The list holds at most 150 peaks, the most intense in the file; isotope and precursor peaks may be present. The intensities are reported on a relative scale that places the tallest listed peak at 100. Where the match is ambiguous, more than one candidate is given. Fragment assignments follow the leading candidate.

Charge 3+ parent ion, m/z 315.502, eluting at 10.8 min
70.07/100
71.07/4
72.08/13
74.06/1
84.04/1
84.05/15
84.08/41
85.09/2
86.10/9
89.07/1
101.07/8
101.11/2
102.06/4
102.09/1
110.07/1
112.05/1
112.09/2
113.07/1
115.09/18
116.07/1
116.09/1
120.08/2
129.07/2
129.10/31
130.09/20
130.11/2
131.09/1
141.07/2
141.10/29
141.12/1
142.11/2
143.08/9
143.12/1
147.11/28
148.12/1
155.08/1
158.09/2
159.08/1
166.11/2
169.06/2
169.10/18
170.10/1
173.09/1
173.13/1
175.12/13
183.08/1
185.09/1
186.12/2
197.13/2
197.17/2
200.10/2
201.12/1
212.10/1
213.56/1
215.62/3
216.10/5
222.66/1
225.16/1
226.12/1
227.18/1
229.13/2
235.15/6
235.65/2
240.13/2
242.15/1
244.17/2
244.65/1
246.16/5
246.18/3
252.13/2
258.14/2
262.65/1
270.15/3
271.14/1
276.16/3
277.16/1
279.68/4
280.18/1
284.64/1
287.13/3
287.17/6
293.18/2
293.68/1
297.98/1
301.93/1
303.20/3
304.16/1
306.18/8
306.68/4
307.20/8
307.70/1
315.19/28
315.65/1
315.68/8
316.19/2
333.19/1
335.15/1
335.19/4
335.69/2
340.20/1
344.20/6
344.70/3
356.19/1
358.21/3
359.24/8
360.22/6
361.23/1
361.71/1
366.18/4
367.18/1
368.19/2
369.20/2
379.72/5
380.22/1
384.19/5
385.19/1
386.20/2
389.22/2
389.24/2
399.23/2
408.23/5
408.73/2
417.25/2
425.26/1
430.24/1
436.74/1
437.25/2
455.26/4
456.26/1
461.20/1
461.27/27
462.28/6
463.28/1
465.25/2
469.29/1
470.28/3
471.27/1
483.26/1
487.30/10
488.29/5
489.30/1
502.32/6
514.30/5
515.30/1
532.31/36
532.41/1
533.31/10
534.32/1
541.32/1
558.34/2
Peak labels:
175.12 y1 +R
166.11 y2^2+ +R
222.66 y3^2+ +L
279.68 y4^2+ +N
344.20 y5^2+ +E
379.72 y6^2+ +A
408.23 y7^2+ +G
158.09 y1-NH3
541.32 y4-NH3
335.19 y5-H2O^2+
399.23 y7-H2O^2+
169.06 b2-H2O
102.06 a1
159.08 a2
84.05 imm(E-H2O)
86.10 imm(L/I)
112.09 imm(R-NH3)
280.18 y4^2+ isotope
335.69 y5-H2O^2+ isotope
344.70 y5^2+ isotope
380.22 y6^2+ isotope
408.73 y7^2+ isotope
Assignment: EGAENLRR
Certainty: probable, 90%
Also possible: none
Calculated monoisotopic mass: 943.4835 Da; Bonds covered: 7 of 7; Source protein: Serine/threonine-protein kinase N1 (PKN1, Q16512); Location: 54-61; Measured neutral mass: 943.484 Da

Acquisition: The sample is from Homo sapiens. Sample conditions: treatment: vehicle (DMSO); time: 7 h; method: label-free. Enzyme used for proteolysis: trypsin. Fragmentation type: HCD.